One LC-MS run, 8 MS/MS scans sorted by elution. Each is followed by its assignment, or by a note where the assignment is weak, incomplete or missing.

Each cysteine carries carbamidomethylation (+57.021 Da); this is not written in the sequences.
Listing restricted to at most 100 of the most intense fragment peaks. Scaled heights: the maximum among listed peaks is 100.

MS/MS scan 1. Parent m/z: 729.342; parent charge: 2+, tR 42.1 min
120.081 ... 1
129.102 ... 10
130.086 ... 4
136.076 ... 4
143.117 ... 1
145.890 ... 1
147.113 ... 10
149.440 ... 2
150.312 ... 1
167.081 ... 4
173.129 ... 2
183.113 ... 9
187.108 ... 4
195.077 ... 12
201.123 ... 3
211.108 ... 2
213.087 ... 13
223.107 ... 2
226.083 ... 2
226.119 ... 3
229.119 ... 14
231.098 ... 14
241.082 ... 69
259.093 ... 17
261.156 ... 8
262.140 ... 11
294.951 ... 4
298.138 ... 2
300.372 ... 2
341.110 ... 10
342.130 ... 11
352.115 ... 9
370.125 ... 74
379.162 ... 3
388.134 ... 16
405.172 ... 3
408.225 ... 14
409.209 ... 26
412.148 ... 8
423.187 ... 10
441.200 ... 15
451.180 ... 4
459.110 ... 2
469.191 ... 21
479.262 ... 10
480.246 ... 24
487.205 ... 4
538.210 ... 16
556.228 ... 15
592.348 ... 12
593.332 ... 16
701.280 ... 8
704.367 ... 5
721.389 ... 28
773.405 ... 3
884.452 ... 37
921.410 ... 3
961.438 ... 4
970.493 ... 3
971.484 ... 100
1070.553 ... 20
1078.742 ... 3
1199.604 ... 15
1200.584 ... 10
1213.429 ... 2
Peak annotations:
mz,ion
147.113,y1 +K
262.140,y2 +N(+0.98)
409.209,y3 +F
480.246,y4 +A
593.332,y5 +L
721.389,y6 +Q
884.452,y7 +Y
971.484,y8 +S
1070.553,y9 +V
1199.604,y10 +E
259.093,b2 +EE
388.134,b3 +E
487.205,b4 +V
129.102,y1-H2O
130.086,y1-NH3
704.367,y6-NH3
241.082,b2-H2O
370.125,b3-H2O
469.191,b4-H2O
556.228,b5-H2O
231.098,a2
187.108,internal VS
201.123,internal EV-CO
211.108,internal EV-H2O
229.119,internal EV
379.162,internal SYQ
120.081,imm. F
136.076,imm. Y
Putative peptide: EEEVSYQLAFN(+0.98)K
Assignment confidence: 0.95
Next best: -
Cleavages seen: 10 of 11
Source protein: Exocyst complex component 1 (EXOC1, Q9NV70)

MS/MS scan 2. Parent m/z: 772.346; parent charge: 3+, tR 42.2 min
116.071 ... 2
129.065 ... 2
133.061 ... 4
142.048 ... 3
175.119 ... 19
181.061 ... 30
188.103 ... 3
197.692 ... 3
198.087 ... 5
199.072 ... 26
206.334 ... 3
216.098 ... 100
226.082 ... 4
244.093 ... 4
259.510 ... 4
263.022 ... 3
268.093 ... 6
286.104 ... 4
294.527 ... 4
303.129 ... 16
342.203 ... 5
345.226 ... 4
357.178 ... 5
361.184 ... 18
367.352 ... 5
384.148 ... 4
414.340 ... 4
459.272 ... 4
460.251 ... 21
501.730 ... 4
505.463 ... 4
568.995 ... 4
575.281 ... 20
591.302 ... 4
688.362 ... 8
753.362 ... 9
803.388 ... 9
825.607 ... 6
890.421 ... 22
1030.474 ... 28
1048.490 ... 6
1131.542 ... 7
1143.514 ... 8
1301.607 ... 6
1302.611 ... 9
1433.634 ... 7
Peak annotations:
mz,ion
175.119,y1 +R
361.184,y3 +AD
460.251,y4 +V
575.281,y5 +D
688.362,y6 +L
803.388,y7 +D
890.421,y8 +S
1048.490,y10 +SA
216.098,b2 +SQ
303.129,b3 +S
1030.474,y10-H2O
1433.634,y14-CH4SO
198.087,b2-H2O
199.072,b2-NH3
286.104,b3-NH3
188.103,a2
342.203,internal LLD
Putative peptide: SQSSSLLDMGNM(+15.99)SASDLDVADR
Assignment confidence: 0.45
Next best: SQSSSLLDM(+15.99)GNMSASDLDVADR 0.45
Same sequence; the site is what is uncertain.
Source protein: Exocyst complex component 1 (EXOC1, Q9NV70)

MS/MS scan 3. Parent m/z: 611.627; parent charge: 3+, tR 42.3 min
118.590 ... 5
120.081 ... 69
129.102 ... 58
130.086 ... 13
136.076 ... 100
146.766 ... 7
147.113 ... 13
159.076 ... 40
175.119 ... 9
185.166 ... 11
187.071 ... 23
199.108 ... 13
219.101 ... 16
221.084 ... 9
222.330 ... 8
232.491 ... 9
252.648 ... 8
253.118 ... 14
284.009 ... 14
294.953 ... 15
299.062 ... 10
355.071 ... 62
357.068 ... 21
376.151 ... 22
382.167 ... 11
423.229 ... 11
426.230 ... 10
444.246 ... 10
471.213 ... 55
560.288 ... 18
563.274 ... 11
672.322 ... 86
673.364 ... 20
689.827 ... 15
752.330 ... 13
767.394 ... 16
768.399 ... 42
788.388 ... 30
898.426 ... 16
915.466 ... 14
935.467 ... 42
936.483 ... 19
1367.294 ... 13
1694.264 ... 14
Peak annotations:
mz,ion
147.113,y1 +K
423.229,y3 +FE
560.288,y4 +H
673.364,y5 +L
788.388,y6 +D
935.467,y7 +F
187.071,b2 +DA
672.322,b6
898.426,b8 +PE
129.102,y1-H2O
130.086,y1-NH3
159.076,a2
120.081,imm. F
Putative peptide: DAIKEN(+0.98)PEFDLHFEK
Assignment confidence: 0.99
Next best: -
Cleavages seen: 8 of 14
Source protein: Exocyst complex component 1 (EXOC1, Q9NV70)

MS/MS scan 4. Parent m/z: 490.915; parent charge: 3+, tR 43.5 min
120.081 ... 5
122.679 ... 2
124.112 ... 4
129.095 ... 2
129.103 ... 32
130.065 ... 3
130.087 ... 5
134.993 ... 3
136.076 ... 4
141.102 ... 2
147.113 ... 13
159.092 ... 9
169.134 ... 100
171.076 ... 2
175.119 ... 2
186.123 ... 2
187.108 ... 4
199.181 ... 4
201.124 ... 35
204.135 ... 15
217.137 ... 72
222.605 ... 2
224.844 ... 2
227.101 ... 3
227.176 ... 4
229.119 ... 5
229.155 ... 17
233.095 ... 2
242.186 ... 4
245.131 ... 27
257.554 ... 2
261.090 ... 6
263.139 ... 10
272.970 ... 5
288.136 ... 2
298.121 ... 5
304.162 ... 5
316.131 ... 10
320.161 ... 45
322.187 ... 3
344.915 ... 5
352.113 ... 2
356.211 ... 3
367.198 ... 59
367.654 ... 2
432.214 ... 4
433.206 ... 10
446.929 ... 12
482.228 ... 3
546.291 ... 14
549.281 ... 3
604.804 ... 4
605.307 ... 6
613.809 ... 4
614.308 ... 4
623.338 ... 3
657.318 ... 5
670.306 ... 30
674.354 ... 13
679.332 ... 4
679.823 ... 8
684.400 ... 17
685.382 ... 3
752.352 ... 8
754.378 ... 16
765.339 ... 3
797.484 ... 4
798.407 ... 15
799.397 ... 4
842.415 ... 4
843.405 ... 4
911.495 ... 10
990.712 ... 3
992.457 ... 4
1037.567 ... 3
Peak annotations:
mz,ion
147.113,y1 +K
204.135,y2 +G
367.198,y3 +Y
482.228,y4 +D
670.306,y6 +ST
798.407,y7 +K
911.495,y8 +L
549.281,y9^2 +W
613.809,y10^2 +E
679.332,y11^2 +M
245.131,b2 +LM
129.103,y1-H2O
130.087,y1-NH3
186.123,y2-H2O
187.108,y2-NH3
604.804,y10-H2O^2
217.137,a2
432.214,internal KSTD
136.076,imm. Y
159.092,imm. W
605.307,y10-H2O^2 iso1
614.308,y10^2 iso1
Putative peptide: LMEWLKSTDYGK
Assignment confidence: 0.99
Next best: -
Cleavages seen: 10 of 11
Source protein: Exocyst complex component 1 (EXOC1, Q9NV70)

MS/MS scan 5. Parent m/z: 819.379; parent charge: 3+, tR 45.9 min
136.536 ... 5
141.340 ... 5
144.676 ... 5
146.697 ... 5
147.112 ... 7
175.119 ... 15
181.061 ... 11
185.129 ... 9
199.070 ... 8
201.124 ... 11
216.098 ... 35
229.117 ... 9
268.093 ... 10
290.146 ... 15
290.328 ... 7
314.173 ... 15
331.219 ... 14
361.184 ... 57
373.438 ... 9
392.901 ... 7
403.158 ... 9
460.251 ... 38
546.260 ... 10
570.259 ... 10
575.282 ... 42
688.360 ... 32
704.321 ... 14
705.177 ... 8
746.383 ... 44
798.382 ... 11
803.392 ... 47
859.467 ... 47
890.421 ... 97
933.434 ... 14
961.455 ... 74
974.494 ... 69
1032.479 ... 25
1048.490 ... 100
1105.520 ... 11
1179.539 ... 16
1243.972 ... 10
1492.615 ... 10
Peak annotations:
mz,ion
175.119,y1 +R
290.146,y2 +D
361.184,y3 +A
460.251,y4 +V
575.282,y5 +D
688.360,y6 +L
803.392,y7 +D
890.421,y8 +S
961.455,y9 +A
1048.490,y10 +S
1179.539,y11 +M
546.260,b5
746.383,b7 +SL
859.467,b8 +L
974.494,b9 +D
1105.520,b10 +M
704.321,b13^2 +GNM
201.124,internal SL
216.098,internal SQ
229.117,internal LD
Putative peptide: RSQSSSLLDMGNMSASDLDVADR via the M+1 peak
Assignment confidence: 0.90
Next best: -
Cleavages seen: 16 of 22
Source protein: Exocyst complex component 1 (EXOC1, Q9NV70)

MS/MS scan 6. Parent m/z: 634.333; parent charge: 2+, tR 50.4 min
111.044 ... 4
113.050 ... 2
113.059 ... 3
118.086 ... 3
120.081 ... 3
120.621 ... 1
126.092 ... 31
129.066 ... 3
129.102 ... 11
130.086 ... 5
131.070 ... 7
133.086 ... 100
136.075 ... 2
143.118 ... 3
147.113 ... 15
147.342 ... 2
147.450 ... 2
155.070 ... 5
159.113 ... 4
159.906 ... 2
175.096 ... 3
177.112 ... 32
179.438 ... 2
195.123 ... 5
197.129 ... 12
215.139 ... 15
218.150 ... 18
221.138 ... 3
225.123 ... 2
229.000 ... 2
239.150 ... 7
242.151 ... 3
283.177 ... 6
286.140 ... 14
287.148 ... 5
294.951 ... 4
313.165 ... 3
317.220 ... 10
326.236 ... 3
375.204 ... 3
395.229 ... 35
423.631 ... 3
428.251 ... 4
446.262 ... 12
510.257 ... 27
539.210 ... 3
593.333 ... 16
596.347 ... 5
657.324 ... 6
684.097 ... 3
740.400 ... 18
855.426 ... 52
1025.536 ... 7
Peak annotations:
mz,ion
147.113,y1 +K
218.150,y2 +A
317.220,y3 +V
446.262,y4 +E
593.333,y5 +F
740.400,y6 +F
855.426,y7 +D
1025.536,y8 +K(+42.01)
129.102,y1-H2O
130.086,y1-NH3
428.251,y4-H2O
225.123,b2-H2O
395.229,b3-H2O
510.257,b4-H2O
657.324,b5-H2O
215.139,a2
286.140,internal K(+42.01)D
120.081,imm. F
126.092,imm. K(ac)-NH3
143.118,imm. K(ac)
Putative peptide: EIK(+42.01)DFFEVAK
Assignment confidence: 0.85
Next best: (+42.01)-EIKDFFEVAK 0.10
Same sequence; the site is what is uncertain.
Cleavages seen: 8 of 9
Source protein: Exocyst complex component 1 (EXOC1, Q9NV70)

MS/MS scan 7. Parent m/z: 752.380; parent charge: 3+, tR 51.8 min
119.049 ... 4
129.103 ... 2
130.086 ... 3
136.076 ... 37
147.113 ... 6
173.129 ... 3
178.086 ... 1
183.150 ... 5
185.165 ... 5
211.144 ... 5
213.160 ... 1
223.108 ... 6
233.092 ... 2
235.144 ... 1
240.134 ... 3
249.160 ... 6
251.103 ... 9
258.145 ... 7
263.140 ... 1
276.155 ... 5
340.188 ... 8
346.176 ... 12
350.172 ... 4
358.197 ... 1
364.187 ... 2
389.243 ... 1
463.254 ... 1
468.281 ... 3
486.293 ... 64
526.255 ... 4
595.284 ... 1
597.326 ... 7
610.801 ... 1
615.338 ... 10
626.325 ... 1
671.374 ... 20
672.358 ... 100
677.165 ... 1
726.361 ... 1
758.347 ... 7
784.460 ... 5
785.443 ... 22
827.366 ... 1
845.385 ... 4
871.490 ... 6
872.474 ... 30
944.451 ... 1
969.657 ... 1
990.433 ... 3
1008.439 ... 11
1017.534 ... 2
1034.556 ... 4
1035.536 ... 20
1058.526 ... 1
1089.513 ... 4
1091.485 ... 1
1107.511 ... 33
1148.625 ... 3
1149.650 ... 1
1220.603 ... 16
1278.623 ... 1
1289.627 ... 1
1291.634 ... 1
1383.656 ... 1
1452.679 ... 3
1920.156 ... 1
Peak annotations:
mz,ion
147.113,y1 +K
276.155,y2 +E
389.243,y3 +L
486.293,y4 +P
615.338,y5 +Q(+0.98)
672.358,y6 +G
785.443,y7 +L
872.474,y8 +S
1035.536,y9 +Y
1148.625,y10 +I
758.347,b6
845.385,b7 +S
1008.439,b8 +Y
1107.511,b9 +V
1220.603,b10 +I
610.801,b10^2
1383.656,b11 +Y
129.103,y1-H2O
130.086,y1-NH3
258.145,y2-H2O
468.281,y4-H2O
597.326,y5-H2O
1017.534,y9-H2O
827.366,b7-H2O
990.433,b8-H2O
1089.513,b9-H2O
1452.679,b12-H2O
183.150,internal PL-CO
185.165,internal VI-CO
211.144,internal PL
213.160,internal VI
223.108,internal SY-CO
233.092,internal SY-H2O
235.144,internal YV-CO
251.103,internal SY
263.140,internal YV
340.188,internal Q(+0.98)PL
346.176,internal IYS-H2O
350.172,internal SYV
364.187,internal IYS
463.254,internal SYVI
136.076,imm. Y
Putative peptide: YTDHLQSYVIYSLGQ(+0.98)PLEK
Assignment confidence: 0.99
Next best: -
Cleavages seen: 13 of 18
Source protein: Exocyst complex component 1 (EXOC1, Q9NV70)

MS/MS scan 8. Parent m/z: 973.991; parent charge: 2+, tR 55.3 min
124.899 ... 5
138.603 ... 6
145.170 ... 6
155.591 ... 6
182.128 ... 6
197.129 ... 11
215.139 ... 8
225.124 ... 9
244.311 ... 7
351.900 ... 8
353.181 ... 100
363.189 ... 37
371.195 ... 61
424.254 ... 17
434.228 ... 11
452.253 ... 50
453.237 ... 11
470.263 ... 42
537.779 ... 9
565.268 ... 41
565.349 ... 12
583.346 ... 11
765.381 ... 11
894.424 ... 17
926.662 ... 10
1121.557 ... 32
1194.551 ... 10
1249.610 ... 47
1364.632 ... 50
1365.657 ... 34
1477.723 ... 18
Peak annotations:
mz,ion
363.189,y3 +SEK
434.228,y4 +A
565.268,y5 +M
765.381,y7 +SI
894.424,y8 +Q(+0.98)
1121.557,y10 +NI
1249.610,y12 +GA
1364.632,y13 +D
1477.723,y14 +L
371.195,b3 +ELQ
470.263,b4 +V
583.346,b5 +L
225.124,b2-H2O
353.181,b3-H2O
452.253,b4-H2O
453.237,b4-NH3
215.139,a2
Putative peptide: ELQVLDGANIQ(+0.98)SIMASEK
Assignment confidence: 0.95
Next best: -
Cleavages seen: 10 of 17
Source protein: Exocyst complex component 1 (EXOC1, Q9NV70)

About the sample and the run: Species sampled: Homo sapiens. Digestion enzyme: trypsin. The technique used to fragment the peptides was HCD.